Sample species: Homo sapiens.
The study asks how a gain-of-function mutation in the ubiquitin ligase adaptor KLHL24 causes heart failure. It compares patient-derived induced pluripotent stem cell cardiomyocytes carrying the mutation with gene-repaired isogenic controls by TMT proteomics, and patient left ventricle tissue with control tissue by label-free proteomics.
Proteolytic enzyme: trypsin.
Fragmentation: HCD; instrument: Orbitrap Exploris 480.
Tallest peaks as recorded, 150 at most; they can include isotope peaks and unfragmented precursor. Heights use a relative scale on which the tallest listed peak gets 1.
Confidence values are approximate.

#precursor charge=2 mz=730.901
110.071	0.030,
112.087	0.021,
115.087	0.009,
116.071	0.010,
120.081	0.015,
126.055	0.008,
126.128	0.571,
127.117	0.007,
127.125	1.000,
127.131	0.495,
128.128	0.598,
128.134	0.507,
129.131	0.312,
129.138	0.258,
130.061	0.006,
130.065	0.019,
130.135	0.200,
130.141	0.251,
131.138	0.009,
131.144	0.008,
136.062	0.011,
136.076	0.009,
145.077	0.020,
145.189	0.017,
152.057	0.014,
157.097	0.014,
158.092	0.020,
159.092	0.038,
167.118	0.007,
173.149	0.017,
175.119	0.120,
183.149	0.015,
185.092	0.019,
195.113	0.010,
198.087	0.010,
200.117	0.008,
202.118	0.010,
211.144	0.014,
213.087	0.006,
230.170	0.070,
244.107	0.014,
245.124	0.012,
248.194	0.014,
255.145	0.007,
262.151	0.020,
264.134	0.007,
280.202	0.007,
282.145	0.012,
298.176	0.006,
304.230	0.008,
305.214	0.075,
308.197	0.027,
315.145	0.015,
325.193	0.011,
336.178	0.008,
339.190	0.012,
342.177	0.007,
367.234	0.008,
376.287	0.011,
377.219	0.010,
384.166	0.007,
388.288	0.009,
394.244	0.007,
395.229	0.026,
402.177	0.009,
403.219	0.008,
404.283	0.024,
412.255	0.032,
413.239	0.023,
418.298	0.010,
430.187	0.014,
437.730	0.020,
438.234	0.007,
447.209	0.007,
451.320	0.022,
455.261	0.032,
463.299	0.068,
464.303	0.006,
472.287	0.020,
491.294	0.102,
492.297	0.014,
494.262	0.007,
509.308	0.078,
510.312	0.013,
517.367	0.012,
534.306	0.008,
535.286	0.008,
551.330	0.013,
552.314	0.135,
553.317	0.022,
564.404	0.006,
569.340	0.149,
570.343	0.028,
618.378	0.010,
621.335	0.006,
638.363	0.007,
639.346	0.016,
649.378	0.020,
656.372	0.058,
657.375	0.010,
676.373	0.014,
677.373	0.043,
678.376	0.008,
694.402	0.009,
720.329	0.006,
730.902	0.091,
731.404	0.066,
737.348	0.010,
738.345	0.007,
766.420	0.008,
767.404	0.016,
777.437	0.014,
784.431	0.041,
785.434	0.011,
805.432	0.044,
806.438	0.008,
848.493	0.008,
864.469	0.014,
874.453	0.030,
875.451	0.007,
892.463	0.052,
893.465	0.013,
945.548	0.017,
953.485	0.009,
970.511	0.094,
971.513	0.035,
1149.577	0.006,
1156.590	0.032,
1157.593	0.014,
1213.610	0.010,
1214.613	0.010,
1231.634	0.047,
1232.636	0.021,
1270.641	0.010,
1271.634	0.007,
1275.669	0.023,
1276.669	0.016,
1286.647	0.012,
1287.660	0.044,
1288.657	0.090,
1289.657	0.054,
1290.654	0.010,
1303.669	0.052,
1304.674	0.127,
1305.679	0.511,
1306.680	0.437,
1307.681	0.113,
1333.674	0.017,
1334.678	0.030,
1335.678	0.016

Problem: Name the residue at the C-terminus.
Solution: Arginine [R].

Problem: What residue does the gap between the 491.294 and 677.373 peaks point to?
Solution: The gap is 186.079, which matches tryptophan (W), residue mass 186.079.

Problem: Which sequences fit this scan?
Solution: [+304.2071]-WWQSPPLSR - 99%

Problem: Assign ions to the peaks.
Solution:
ion	m/z
reporter ion	127.125
reporter ion	128.128
reporter ion	126.128
reporter ion	128.134
reporter ion	127.131
reporter ion	129.131
reporter ion	129.138
reporter ion	130.141
reporter ion	130.135
y5	569.340
y5-NH3	552.314
y1	175.119
b1	491.294
y8	970.511
precursor++	730.902
cleaved tag	305.214
a1	463.299
precursor++ isotope	731.404
y6	656.372
b4	892.463
b3	805.432
b2	677.373
y7	784.431
imm. W	159.092
y8 isotope	971.513
y4-NH3	455.261
b4-H2O	874.453
y5 isotope	570.343
int. PPL	308.197
int. SPPL	395.229
y5-NH3 isotope	553.317
imm. R-NH3	112.087
y2	262.151
a2	649.378
y4	472.287
y1-NH3	158.092
y6-NH3	639.346
y7-NH3	767.404
b1 isotope	492.297
a4	864.469
a3	777.437
y5-H2O	551.330
b4 isotope	893.465
int. SPP	282.145
y2-NH3	245.124
y7 isotope	785.434
y6 isotope	657.375
y8-NH3	953.485
reporter ion	131.138
int. WQS	402.177
b3 isotope	806.438
b2 isotope	678.376
y7-H2O	766.420
reporter ion	131.144
int. WQS-H2O	384.166
b4-H2O isotope	875.451
int. SPP-H2O	264.134
y6-H2O	638.363
a1 isotope	464.303
int. PLS	298.176

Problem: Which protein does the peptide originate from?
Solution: Laminin subunit alpha-5 (LAMA5, O15230), residues 127 to 135.